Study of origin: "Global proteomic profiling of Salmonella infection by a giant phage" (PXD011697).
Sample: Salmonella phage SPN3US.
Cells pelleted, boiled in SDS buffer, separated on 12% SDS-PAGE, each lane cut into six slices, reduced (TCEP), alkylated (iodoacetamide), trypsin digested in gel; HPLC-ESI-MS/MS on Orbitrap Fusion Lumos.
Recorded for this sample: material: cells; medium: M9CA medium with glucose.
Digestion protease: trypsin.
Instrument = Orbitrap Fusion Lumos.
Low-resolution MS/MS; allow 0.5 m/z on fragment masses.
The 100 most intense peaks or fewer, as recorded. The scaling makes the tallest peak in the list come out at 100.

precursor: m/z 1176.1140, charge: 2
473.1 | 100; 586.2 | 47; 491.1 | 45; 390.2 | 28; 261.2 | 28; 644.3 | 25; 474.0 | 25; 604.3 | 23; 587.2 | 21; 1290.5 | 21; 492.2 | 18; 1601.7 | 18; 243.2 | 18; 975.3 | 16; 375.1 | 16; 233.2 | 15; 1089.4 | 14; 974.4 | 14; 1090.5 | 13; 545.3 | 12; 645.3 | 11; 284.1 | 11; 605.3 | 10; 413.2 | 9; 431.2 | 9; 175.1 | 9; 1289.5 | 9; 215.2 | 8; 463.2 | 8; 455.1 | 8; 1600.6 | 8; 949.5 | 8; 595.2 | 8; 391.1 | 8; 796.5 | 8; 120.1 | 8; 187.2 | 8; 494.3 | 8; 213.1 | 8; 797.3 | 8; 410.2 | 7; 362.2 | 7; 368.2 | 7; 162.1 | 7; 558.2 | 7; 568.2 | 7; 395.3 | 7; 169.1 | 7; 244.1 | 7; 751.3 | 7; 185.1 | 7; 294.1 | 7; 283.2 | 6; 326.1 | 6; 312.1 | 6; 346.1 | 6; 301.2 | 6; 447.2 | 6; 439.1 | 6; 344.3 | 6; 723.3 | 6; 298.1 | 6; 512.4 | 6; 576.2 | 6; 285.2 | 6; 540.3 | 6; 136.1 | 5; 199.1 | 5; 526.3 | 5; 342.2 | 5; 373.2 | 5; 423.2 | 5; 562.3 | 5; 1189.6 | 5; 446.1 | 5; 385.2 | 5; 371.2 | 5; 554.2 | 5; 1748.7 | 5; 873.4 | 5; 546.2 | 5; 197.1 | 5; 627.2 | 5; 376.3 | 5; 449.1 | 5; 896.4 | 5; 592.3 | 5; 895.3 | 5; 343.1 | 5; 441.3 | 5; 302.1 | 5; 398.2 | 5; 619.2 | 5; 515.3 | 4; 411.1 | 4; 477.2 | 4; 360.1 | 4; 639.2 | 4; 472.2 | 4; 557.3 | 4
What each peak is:
Imm-F: 120.1
a_1: 162.1
y_1: 175.1
a_2: 233.2
b_2-H2O: 243.2
b_2: 261.2
a_3: 362.2
y_3: 375.1
y_3 iso1: 376.3
b_3: 390.2
b_3 iso1: 391.1
a_4: 463.2
b_4-H2O: 473.1
b_4-H2O iso1: 474.0
b_4: 491.1
b_4 iso1: 492.2
y_5: 545.3
y_5 iso1: 546.2
a_5: 576.2
b_5-H2O: 586.2
b_5-H2O iso1: 587.2
y_11^2+: 595.2
b_5: 604.3
b_5 iso1: 605.3
y_6: 644.3
y_6 iso1: 645.3
a_6: 723.3
b_6: 751.3
y_8: 873.4
b_8: 949.5
y_9: 974.4
y_10: 1089.4
y_12: 1289.5
Assignment: (ac)-FAETLFPTITVDTNDVGITVR (90%)
Chemical formula: C106H167N25O35; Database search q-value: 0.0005; Protein match: Putative major capsid protein (SPN3US_0075, G5DEG8); Residues: 158-178; Protein's organism: Salmonella phage